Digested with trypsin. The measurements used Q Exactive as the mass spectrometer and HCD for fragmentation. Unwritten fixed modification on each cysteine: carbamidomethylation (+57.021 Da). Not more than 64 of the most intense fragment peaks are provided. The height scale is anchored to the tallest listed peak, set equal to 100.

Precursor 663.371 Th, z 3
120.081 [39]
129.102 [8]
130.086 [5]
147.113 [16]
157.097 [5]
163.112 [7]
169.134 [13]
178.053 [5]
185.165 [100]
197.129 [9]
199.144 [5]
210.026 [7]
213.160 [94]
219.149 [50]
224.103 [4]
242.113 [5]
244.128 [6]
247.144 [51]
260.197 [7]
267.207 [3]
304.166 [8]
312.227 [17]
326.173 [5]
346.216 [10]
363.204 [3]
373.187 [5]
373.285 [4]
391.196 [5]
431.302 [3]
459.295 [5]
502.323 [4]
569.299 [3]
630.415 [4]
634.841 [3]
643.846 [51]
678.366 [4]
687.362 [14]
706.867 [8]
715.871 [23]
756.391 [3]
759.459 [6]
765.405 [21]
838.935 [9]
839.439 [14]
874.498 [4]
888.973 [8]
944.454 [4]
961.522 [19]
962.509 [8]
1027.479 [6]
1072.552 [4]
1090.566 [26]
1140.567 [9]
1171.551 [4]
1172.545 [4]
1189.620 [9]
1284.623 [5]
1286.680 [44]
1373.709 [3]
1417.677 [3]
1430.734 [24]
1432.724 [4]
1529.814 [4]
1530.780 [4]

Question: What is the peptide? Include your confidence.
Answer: IVVFVGSPVESDEKELIK
Confidence: 0.99

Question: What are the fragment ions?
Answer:
F immonium	120.081
y1-H2O	129.102
y1-NH3	130.086
y1	147.113
VG internal	157.097
PV-CO internal	169.134
a2	185.165
PV internal	197.129
VV internal	199.144
b2	213.160
VF-CO internal	219.149
GSP-H2O internal	224.103
GSP internal	242.113
VGS internal	244.128
VF internal	247.144
y2	260.197
FVG internal	304.166
b3	312.227
PVE internal	326.173
y3	373.285
FVGS internal	391.196
a4	431.302
b4	459.295
y4	502.323
y5	630.415
y11-H2O^2	634.841
y11^2	643.846
y12^2	687.362
y13-H2O^2	706.867
y13^2	715.871
y14-H2O^2	756.391
y6	759.459
y14^2	765.405
y15^2	838.935
y15^2+i	839.439
y7	874.498
y8	961.522
y9-H2O	1072.552
y9	1090.566
y10	1189.620
y11	1286.680
y12	1373.709
y13	1430.734
y14	1529.814

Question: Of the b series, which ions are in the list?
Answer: b2, b3 and b4.

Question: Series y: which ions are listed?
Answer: y1, y2, y3, y4, y5, y6, y7, y8, y9, y10, y11, y12, y13, y14 and y15.

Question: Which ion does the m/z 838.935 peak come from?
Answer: Assignment for m/z 838.935: y15^2, i.e. the last 15 residues (FVGSPVESDEKELIK), charge 2+.

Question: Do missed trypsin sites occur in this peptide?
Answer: 1 left uncut: after K14.